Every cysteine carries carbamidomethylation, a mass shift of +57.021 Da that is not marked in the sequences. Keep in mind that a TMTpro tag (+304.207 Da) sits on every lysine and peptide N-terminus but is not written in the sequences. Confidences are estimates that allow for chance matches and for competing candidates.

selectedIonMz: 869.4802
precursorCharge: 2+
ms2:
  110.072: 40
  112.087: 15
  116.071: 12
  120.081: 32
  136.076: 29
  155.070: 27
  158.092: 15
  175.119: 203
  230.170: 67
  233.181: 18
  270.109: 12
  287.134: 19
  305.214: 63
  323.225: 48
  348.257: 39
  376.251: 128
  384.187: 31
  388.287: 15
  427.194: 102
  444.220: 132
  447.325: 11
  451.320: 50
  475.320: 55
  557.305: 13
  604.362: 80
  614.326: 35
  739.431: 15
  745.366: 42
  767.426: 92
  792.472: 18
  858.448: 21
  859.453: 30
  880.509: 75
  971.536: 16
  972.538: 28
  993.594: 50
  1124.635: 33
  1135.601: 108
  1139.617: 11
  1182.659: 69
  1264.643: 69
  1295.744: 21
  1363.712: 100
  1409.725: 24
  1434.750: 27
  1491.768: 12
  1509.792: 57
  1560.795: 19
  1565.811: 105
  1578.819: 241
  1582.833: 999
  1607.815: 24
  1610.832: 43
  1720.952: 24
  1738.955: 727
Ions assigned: y_1 +R at 175.119, y_4 +PGD at 444.220, y_5 +I at 557.305, y_6 +G at 614.326, y_7 +M at 745.366, y_8 +L at 858.448, y_9 +L at 971.536, b_1 +A at 376.251, b_2 +V at 475.320, b_3 +E at 604.362, b_4 +Y at 767.426, b_5 +L at 880.509, b_6 +L at 993.594, b_7 +M at 1124.635, y_1-NH3 at 158.092, y_4-NH3 at 427.194, a_1 at 348.257, a_2 at 447.325, a_4 at 739.431, PGD internal at 270.109, imm(R-NH3) at 112.087, imm(Y) at 136.076, whole tag at 305.214
Top hit: AVEYLLMGIPGDR, 99%
Modifications: only the fixed ones; Formula: C72[13C]7H129N17[15N]2O22S; Monoisotopic mass: 1736.9456 Da; Bonds covered: 10 of 12; Taxon: Python bivittatus; Neutral mass: 1736.946 Da; Stretches of unproven order: P10-D12

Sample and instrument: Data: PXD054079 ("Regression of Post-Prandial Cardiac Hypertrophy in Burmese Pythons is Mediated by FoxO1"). Organism of origin: Python bivittatus. Sample details: material: heart ventricle tissue; mixed: pooled feeding timepoints (TMT multiplex). The proteins had been digested by trypsin. Instrument used: Q Exactive HF-X. Where isotope peaks gave a fragment's charge, it was converted to its singly charged m/z.